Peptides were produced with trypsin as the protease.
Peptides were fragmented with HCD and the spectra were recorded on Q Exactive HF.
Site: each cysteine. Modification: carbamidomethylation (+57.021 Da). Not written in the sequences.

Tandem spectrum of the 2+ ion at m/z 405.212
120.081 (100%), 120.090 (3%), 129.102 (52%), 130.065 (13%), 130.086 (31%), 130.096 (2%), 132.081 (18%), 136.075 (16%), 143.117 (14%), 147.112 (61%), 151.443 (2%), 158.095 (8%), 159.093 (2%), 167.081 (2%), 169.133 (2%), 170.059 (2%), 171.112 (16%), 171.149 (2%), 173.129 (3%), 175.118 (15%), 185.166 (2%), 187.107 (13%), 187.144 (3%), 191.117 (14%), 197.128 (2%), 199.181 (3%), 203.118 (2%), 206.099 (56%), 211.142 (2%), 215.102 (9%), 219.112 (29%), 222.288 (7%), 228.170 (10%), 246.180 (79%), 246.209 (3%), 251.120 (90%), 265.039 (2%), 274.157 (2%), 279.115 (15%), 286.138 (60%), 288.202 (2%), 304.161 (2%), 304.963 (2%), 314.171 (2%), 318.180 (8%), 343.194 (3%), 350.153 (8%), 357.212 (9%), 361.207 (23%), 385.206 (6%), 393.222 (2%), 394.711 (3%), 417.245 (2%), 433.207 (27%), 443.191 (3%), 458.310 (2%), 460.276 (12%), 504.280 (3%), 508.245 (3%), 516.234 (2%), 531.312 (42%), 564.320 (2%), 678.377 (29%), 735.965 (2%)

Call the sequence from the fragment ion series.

Taking the precursor at m/z 405.212 with its charge of 2+, we get a neutral mass of 808.409 Da.

The y-ion series, read from the C-terminus, with a start of 19.018 (water plus a proton):
y1 147.112: +128.094 = K
y2 246.180: +99.068 = V
y3 361.207: +115.027 = D
y4 460.276: +99.069 = V
y5 531.312: +71.036 = A
y6 678.377: +147.065 = F
Last y ion to MH+: 131.04 = M

b series, read from the N-terminus, beginning at a proton (1.007):
b2 279.115: +278.108 = possibly D + Y, or F + M
b3 350.153: +71.038 = A

MFAVDVK is the matched peptide, and its calculated mass is 808.415 Da.

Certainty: 0.99
Fragment annotation: 120.08 -> F immonium | 129.10 -> y1-18 | 130.09 -> y1-17 | 143.12 -> int. AV-28 | 147.11 -> y1 | 171.11 -> int. AV | 187.11 -> int. VD-28 | 191.12 -> int. FA-28 | 215.10 -> int. VD | 219.11 -> int. FA | 228.17 -> y2-18 | 246.18 -> y2 | 251.12 -> a2 | 279.12 -> b2 | 286.14 -> int. AVD | 314.17 -> int. VDV | 318.18 -> int. FAV | 343.19 -> y3-18 | 350.15 -> b3 | 361.21 -> y3 | 385.21 -> int. AVDV | 433.21 -> int. FAVD | 460.28 -> y4 | 531.31 -> y5 | 678.38 -> y6